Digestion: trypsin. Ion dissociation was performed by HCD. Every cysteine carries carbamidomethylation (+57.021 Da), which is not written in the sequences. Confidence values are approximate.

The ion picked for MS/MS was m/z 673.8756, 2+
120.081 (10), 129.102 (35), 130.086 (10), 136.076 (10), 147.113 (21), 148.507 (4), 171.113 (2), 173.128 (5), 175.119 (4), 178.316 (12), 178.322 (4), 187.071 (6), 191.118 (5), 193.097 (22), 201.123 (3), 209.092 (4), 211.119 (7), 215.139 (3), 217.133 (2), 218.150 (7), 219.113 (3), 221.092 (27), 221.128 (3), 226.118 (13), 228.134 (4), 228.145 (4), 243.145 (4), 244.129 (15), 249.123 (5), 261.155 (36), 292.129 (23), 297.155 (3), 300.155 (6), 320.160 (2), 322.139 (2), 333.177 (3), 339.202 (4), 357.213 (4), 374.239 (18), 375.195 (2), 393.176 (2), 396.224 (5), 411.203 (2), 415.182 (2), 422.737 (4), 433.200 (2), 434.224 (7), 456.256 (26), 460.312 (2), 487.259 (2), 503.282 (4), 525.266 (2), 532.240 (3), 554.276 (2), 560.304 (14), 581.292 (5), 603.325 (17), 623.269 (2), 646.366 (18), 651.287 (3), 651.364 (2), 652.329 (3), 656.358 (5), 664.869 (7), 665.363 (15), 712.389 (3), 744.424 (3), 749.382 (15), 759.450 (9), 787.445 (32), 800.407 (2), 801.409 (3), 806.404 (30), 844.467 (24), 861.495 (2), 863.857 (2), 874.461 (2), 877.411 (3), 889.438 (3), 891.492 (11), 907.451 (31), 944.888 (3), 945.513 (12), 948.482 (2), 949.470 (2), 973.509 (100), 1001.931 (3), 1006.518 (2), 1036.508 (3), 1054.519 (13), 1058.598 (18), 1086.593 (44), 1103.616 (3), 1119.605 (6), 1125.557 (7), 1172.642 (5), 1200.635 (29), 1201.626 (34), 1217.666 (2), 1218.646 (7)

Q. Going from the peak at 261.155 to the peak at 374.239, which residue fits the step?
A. gap=113.084; residue=leucine or isoleucine (L/I); residue mass=113.084

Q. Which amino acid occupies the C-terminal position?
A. That is lysine (K).

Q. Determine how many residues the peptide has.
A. Its length is 12 residues.

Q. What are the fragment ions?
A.
  120.08 imm(F)
  129.10 y1-H2O
  130.09 y1-NH3
  147.11 y1
  171.11 internal LG
  187.07 internal GE
  191.12 internal FA-CO
  211.12 b2-NH3
  219.11 internal FA
  228.13 internal LN
  228.15 b2
  243.15 y2-H2O
  244.13 y2-NH3
  261.16 y2
  300.16 internal LGE
  357.21 y3-NH3
  374.24 y3
  422.74 b8^2
  456.26 b4
  487.26 b9^2
  503.28 y4
  560.30 y5
  603.33 b5
  664.87 prec-H2O^2
  665.36 prec-NH3^2
  744.42 y7
  759.45 a7
  787.45 b7
  844.47 b8
  874.46 y8-NH3
  891.49 y8
  945.51 a9
  973.51 b9
  1006.52 y9
  1058.60 a10
  1086.59 b10
  1119.61 y10
  1172.64 a11
  1200.64 b11

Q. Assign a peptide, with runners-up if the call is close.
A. ARLDFALGELNK (confidence 99%)